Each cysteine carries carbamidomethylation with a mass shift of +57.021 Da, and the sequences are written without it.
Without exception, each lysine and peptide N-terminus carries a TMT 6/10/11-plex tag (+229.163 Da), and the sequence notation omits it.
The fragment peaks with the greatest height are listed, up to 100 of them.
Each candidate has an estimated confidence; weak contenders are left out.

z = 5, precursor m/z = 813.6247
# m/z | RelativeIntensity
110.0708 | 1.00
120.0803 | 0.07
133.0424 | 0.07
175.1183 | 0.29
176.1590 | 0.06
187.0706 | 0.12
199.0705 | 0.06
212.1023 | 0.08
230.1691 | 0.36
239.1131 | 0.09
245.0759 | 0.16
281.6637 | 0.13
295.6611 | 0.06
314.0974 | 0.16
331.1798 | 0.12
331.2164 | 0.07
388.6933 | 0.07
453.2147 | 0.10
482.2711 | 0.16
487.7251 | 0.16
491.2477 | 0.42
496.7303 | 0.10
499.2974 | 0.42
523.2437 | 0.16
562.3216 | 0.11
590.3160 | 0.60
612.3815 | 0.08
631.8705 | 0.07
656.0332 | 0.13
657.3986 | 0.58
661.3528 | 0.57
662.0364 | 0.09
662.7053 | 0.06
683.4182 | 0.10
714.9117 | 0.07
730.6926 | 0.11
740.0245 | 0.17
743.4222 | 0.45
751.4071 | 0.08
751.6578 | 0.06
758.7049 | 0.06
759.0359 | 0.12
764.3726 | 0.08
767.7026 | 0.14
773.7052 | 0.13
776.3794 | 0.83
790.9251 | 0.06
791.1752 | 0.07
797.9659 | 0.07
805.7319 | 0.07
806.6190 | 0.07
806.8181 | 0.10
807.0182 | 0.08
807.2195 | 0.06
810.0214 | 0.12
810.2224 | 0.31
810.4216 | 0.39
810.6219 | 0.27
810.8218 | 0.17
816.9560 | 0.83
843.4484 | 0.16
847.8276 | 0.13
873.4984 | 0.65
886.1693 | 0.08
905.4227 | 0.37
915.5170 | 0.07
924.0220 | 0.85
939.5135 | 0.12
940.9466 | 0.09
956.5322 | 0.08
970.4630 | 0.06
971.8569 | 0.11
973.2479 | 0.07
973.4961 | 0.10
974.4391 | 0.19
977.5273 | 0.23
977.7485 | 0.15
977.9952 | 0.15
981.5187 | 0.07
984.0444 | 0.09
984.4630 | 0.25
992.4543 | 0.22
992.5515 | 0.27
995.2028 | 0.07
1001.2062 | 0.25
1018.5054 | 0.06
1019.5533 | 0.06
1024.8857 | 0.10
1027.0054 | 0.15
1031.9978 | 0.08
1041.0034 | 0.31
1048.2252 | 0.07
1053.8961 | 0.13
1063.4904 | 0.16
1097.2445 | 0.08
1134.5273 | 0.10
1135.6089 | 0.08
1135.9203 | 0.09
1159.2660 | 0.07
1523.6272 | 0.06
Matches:
1) TCVADESAANCDKSLHTLFGDKLCAIPNLR - 0.99
Modifications: only the fixed ones | Precursor error: -0.7 ppm | Share of listed intensity explained: 78% | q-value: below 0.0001 | Protein: Albumin (Alb, P07724) | Observed mass: 4063.087 Da | Residues the ladder does not order: P27-L29
Labelled peaks: 110.0708 is H immonium | 120.0803 is F immonium | 133.0424 is C(cam) immonium | 175.1183 is y1 | 187.0706 is int(AD) | 212.1023 is int(PN) | 230.1691 is whole tag | 239.1131 is int(HT) | 245.0759 is int(DE) | 331.2164 is b1 | 482.2711 is y4-NH3 | 491.2477 is b2 | 499.2974 is y4 | 562.3216 is a3 | 590.3160 is b3 | 612.3815 is y5 | 657.3986 is y9(2+) | 661.3528 is b4 | 662.0364 is y15(3+) | 683.4182 is y6 | 714.9117 is y10(2+) | 740.0245 is b16(3+) | 743.4222 is y11(2+) | 773.7052 is b17(3+) | 776.3794 is b5 | 810.0214 is precursor-H2O(5+) | 810.2224 is precursor-NH3(5+) | 810.4216 is precursor-NH3(5+) isotope | 810.6219 is precursor-NH3(5+) 2nd isotope | 810.8218 is precursor-NH3(5+) 3rd isotope | 816.9560 is y12(2+) | 843.4484 is y7 | 847.8276 is y18(3+) | 873.4984 is y13(2+) | 886.1693 is y19(3+) | 905.4227 is b6 | 915.5170 is y14-NH3(2+) | 924.0220 is y14(2+) | 939.5135 is y20(3+) | 940.9466 is b13(2+) | 956.5322 is y8 | 974.4391 is b7-H2O | 977.5273 is y21(3+) | 984.0444 is y15-NH3(2+) | 984.4630 is b14(2+) | 992.4543 is b7 | 992.5515 is y15(2+) | 1001.2062 is y22(3+) | 1024.8857 is y23(3+) | 1031.9978 is b15-H2O(2+) | 1041.0034 is b15(2+) | 1053.8961 is y24(3+) | 1063.4904 is b8 | 1134.5273 is b9 | 1523.6272 is b12

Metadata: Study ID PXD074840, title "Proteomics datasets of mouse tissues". The sample comes from Mus musculus. The sample: strain: C57BL/6N; sex: male and female mixed in TMT set. The sample was digested using trypsin. The peptide ions were fragmented by HCD; the mass spectrometer was Orbitrap Exploris 240.